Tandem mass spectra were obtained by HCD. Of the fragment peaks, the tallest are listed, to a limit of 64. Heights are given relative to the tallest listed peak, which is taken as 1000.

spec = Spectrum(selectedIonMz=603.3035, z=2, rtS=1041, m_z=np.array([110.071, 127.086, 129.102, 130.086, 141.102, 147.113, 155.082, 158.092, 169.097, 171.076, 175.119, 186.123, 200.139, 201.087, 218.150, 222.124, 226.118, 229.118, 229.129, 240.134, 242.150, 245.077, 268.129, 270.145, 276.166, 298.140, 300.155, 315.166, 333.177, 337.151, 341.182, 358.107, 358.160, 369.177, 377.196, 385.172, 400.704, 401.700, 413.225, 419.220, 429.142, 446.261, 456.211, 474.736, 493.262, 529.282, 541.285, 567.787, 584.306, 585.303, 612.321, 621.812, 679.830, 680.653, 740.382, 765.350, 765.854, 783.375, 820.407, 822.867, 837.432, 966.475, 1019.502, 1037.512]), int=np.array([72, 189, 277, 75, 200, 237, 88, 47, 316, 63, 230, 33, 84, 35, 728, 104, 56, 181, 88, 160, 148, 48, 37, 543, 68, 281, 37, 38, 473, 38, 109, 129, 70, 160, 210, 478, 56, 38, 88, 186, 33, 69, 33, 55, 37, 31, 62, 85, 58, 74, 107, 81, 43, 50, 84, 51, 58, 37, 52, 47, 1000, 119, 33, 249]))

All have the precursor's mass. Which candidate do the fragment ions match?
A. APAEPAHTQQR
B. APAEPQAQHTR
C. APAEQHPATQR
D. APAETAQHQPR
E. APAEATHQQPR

APAEPQAQHTR, candidate B.

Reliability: firm, 99%
Annotated peaks:
175.119 y1
276.166 y2
413.225 y3
541.285 y4
612.321 y5
740.382 y6
837.432 y7
419.220 y7(2+)
966.475 y8
1037.512 y9
567.787 y10(2+)
169.097 b2
240.134 b3
369.177 b4
158.092 y1-NH3
820.407 y7-NH3
474.736 y8-H2O(2+)
1019.502 y9-H2O
222.124 b3-H2O
141.102 a2
341.182 a4
298.140 int PAE
110.071 H immonium